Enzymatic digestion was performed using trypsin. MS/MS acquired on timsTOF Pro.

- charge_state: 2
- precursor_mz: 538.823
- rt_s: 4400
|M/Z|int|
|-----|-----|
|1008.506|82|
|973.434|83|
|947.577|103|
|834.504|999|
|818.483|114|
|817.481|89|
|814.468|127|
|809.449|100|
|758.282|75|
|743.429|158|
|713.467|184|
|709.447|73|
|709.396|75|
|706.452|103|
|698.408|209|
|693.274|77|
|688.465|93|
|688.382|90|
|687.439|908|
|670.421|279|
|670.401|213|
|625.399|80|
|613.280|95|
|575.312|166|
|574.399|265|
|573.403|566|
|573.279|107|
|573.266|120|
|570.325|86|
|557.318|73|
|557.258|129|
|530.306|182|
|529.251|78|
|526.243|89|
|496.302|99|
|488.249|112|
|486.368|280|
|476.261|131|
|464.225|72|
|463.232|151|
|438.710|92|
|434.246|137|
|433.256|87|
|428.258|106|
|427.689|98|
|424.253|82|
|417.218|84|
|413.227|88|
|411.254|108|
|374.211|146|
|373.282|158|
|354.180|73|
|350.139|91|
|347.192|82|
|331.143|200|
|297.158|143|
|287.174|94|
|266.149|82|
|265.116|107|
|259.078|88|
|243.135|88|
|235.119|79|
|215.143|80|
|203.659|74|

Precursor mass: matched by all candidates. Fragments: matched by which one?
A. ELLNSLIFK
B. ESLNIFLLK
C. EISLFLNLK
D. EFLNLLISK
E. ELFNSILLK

Final answer: E, ELFNSILLK. Matched b and y ions per candidate: 3 for A, 2 for B, 3 for C, 3 for D and 7 for E.

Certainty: confident
Peak identities:
a2: 215.143
b2: 243.135
y3: 373.282
y4: 486.368
precursor-NH3^2: 530.306
b5-H2O: 573.266
y5: 573.403
y6-NH3: 670.421
y6: 687.439
y7-NH3: 817.481
y7: 834.504
y8: 947.577